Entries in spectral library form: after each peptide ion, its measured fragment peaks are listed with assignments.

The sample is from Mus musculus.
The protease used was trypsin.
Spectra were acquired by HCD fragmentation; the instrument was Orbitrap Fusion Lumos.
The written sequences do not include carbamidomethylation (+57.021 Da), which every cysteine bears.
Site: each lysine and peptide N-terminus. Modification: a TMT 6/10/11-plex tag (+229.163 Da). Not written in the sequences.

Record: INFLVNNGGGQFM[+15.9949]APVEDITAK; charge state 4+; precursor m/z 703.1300
120.081 30.7 Imm-F
136.076 9.4
141.102 6.5 internal AP-CO
169.097 8.6 internal AP
169.134 18.5 internal PV-CO
175.119 6.8
178.204 59.5
185.092 6.9
195.076 10.1
197.128 12.9 internal PV
201.123 12.8
212.103 21.0
214.087 7.6
230.170 48.1 whole tag
263.114 8.4
264.098 11.4
268.166 7.3 internal APV
280.166 7.1
281.124 34.8
298.176 10.1
299.135 6.9
326.171 8.7 internal PVE
343.254 14.9 b1
376.198 9.0
376.276 92.4 y1
394.209 19.6
412.218 6.4
433.297 39.1
441.198 25.5 internal PVED
447.313 60.6 y2
457.297 29.7 b2
473.328 27.0
504.333 7.4
508.276 7.2
548.360 100.0 y3
551.316 7.2 y8^2
576.370 18.9 a3
583.328 7.8
596.360 40.0
604.365 68.0 b3
646.360 9.3
661.444 13.8 y4
689.455 6.8 a4
709.444 36.5
710.447 58.1
717.398 15.3
717.449 78.2 b4
737.389 8.2
776.470 20.3 y5
816.517 47.9 b5
822.527 6.9
823.531 15.5
879.548 23.4
880.551 64.6
905.512 16.9 y6
930.560 17.3 b6
947.513 15.7
992.635 6.4
993.635 32.8
994.638 45.9
1045.605 8.1
1101.631 21.5 b8
1107.722 15.8
1343.723 7.1 b11
How sure: 99%

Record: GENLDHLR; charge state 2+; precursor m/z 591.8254
156.113 1.8
157.108 1.3 y1-H2O
158.092 2.6 y1-NH3
175.119 28.4 y1
178.202 7.0
223.155 3.0 internal HL-CO
225.098 1.5 internal DH-CO
230.170 12.2 whole tag
251.150 6.9 internal HL
253.093 1.7 internal DH
259.196 1.4 a1
271.176 3.5 y2-NH3
287.192 2.1 b1
288.203 4.2 y2
365.229 1.3
366.177 1.3 internal LDH
376.276 3.7
388.240 3.6 a2
390.225 3.8
408.235 7.3 y3-NH3
416.234 7.5 b2
425.225 2.7
425.262 67.7 y3
433.260 1.5
434.230 7.7
439.222 2.2 b6-H2O^2
448.227 15.4 b6^2
490.772 1.8
502.282 2.8 a3
504.770 2.8 b7^2
505.319 2.5
523.262 3.3 y4-NH3
530.277 12.8 b3
540.289 2.6 y4
561.809 2.6
574.307 1.8
582.820 8.5 prec-H2O^2
583.312 9.8 prec-NH3^2
615.366 7.3 a4
643.361 7.8 b4
653.373 2.6 y5
660.387 5.2
661.371 1.3
686.403 7.1
738.321 1.5
741.362 2.6 b5-NH3
750.388 2.1 y6-NH3
758.388 100.0 b5
767.415 5.8 y6
850.406 1.4
854.411 1.5
867.451 5.3 a6
877.436 1.8 b6-H2O
895.446 15.8 b6
953.479 7.1
980.534 2.2
993.477 1.4
1007.493 4.0
1008.517 2.0
1010.502 7.0
1024.516 11.5
1025.515 21.5
1027.526 21.4
1028.523 23.2
How sure: 99%

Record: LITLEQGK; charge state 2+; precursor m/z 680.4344
173.149 5.9
175.119 2.5
175.156 3.6
176.159 4.2
178.201 60.4
178.207 8.0
186.153 4.3
188.160 4.6
230.161 3.4
230.170 100.0 whole tag
248.180 2.6
310.213 2.6
315.259 33.6 a1
342.270 3.4
343.254 75.2 b1
376.275 17.7 y1
428.343 11.6 a2
433.297 27.5 y2
456.338 47.3 b2
457.265 2.5 internal ITLE
466.544 6.8
496.966 7.3
497.301 4.1
497.635 4.1
513.359 5.3
529.392 4.5 a3
539.375 6.0 b3-H2O
544.328 6.9 y3-NH3
557.386 39.2 b3
561.355 34.3 y3
561.386 3.0
587.371 5.9
622.340 4.7
642.476 5.0 a4
652.458 8.8 b4-H2O
670.469 20.7 b4
671.429 3.6 prec-H2O^2
671.920 5.3 prec-NH3^2
672.386 2.7 y4-H2O
690.397 34.5 y4
771.516 5.7 a5
772.443 3.2
777.432 2.7
799.512 36.1 b5
803.481 25.1 y5
815.549 2.7
816.538 5.1
849.465 4.6
860.502 3.2
886.521 2.5 y6-H2O
899.573 5.4 a6
904.461 2.6
904.528 54.0 y6
927.570 16.0 b6
984.589 6.2 b7
999.602 3.1 y7-H2O
1002.603 6.0
1017.613 46.6 y7
1130.697 17.5
1184.714 5.7
1187.721 6.4
1201.732 33.2
1204.742 41.0
1205.739 44.5
How sure: 99%

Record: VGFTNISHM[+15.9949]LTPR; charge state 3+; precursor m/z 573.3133
120.081 6.0 Imm-F
175.119 6.0 y1
178.198 3.7
178.205 8.3
197.103 3.5 internal SH-CO
216.098 2.5 internal TN
221.103 4.0
225.098 6.7 internal SH
230.170 11.7 whole tag
255.145 13.9 y2-NH3
272.172 14.6 y2
301.244 5.0 a1
308.135 3.9
308.687 7.4
329.193 2.6
329.239 8.7 b1
353.704 11.5 y6-CH4SO^2
356.193 4.8 y3-NH3
365.708 2.6
373.220 6.7 y3
376.276 2.9
385.703 5.1 y6^2
386.261 17.8 b2
397.220 2.3
442.277 2.4
466.259 2.9
468.293 3.9 y4-H2O
486.304 19.8 y4
505.334 10.1 a3
525.315 4.9
533.329 33.1 b3
534.297 3.7 b8-H2O^2
542.318 3.6
543.301 3.2 b8^2
546.308 2.5
551.981 5.5 prec-CH4SO^3
569.341 54.4 y5-CH4SO
584.820 2.5
590.350 4.6
606.382 5.5 a4
616.366 12.7 b4-H2O
633.339 9.3 y5
634.377 30.8 b4
651.404 3.6
662.374 2.5
703.398 3.1
704.394 3.9
706.400 35.2 y6-CH4SO
720.425 17.0 a5
730.409 6.3 b5-H2O
748.419 100.0 b5
749.413 11.2
770.398 6.5 y6
775.422 4.8
793.432 44.5 y7-CH4SO
833.508 12.9 a6
857.430 7.9 y7
861.503 16.9 b6
904.545 3.0
906.515 6.5 y8-CH4SO
920.540 3.9 a7
930.524 12.4 b7-H2O
948.535 26.0 b7
1020.558 3.8 y9-CH4SO
How sure: 99%

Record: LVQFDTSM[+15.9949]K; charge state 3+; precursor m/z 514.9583
120.081 66.7 Imm-F
143.081 4.0
153.066 3.9
154.050 3.1
161.092 3.3 internal TS-CO
171.076 7.3 internal TS-H2O
173.149 2.7
178.204 12.7
189.087 5.5 internal TS
193.142 3.5
199.071 3.8 internal DT-H2O
217.082 5.3 internal DT
230.160 10.5 y2-CH4SO^2
230.170 58.8 whole tag
231.113 7.8
235.108 2.9 internal FD-CO
258.108 3.6
259.108 2.7
262.159 2.4 y2^2
263.102 10.6 internal FD
273.676 11.5 y3-CH4SO^2
305.675 3.7 y3^2
315.259 19.8 a1
342.271 2.4
343.254 65.9 b1
346.139 3.3
357.229 2.4
376.276 77.4 y1
386.260 3.9
414.328 13.3 a2
432.289 3.8
441.339 3.2
442.323 97.2 b2
444.266 3.3
459.313 45.8 y2-CH4SO
459.349 23.8
523.311 22.9 y2
528.334 6.4
542.386 13.2 a3
546.345 44.1 y3-CH4SO
570.381 100.0 b3
577.358 2.8
610.343 14.8 y3
629.382 3.2
647.392 18.5 y4-CH4SO
672.428 5.2
673.431 5.6
689.454 5.2 a4
690.457 6.5
700.423 5.2 b4-NH3
701.425 5.7
711.390 6.1 y4
717.449 11.2 b4
744.409 7.5
762.419 6.6 y5-CH4SO
763.421 6.6
815.449 3.1 b5-NH3
816.452 4.0
826.416 2.8 y5
832.476 27.6 b5
833.479 38.1
892.479 2.9
915.514 2.5 b6-H2O
916.514 3.7
How sure: 99%